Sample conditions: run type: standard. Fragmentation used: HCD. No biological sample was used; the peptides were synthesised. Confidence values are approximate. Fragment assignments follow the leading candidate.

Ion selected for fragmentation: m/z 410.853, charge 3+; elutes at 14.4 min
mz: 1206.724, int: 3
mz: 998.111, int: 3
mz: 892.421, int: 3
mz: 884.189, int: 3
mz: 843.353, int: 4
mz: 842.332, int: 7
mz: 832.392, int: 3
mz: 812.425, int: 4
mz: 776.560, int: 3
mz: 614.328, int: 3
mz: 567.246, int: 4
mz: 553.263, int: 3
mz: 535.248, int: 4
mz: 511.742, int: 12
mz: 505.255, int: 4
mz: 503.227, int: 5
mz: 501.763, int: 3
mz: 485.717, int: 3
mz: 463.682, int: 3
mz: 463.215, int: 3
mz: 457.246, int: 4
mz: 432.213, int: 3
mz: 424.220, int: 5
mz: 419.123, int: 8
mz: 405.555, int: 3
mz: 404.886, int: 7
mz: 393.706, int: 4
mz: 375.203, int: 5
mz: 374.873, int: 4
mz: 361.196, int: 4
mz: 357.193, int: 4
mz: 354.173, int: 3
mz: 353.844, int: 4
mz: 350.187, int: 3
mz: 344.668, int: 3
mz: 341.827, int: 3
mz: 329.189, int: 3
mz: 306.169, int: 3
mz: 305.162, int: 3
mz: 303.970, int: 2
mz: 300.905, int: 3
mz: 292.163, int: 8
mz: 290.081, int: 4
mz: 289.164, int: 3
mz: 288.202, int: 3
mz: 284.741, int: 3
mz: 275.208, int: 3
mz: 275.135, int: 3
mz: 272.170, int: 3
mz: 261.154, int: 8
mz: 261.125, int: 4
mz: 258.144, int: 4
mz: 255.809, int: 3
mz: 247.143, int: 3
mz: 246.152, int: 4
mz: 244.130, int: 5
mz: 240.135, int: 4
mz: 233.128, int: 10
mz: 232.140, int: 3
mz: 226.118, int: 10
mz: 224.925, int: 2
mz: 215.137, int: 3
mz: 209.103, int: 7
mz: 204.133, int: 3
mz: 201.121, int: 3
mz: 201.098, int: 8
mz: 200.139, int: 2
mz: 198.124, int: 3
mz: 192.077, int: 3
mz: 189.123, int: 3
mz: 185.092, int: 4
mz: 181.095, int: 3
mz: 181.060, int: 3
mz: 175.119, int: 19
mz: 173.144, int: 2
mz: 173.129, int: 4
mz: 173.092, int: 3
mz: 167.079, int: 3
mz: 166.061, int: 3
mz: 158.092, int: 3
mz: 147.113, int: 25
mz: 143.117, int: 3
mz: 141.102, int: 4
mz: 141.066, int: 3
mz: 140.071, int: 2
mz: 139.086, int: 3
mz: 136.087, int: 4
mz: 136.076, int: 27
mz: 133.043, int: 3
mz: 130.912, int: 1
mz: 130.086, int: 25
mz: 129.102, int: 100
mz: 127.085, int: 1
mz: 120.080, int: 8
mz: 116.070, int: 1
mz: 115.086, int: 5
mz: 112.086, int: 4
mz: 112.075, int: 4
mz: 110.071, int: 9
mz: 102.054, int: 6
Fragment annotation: y1 at 147.113; y2 at 261.154; y3 at 424.220; y4 at 553.263; y6 at 842.332; y7++ at 485.717; y8++ at 567.246; b2 at 261.125; y1-H2O at 129.102; y1-NH3 at 130.086; y2-NH3 at 244.130; y4-H2O at 535.248; a2 at 233.128; int(C[+57.0215]EE) at 419.123; immonium E at 102.054; immonium C(cam) at 133.043; immonium Y at 136.076
Proposed sequence: PYKC[+57.0215]EEYNK
Conf.: 99%
PTMs: carbamidomethylation on C4; Monoisotopic mass: 1229.5387 Da; Order not shown by the fragments: C4-E5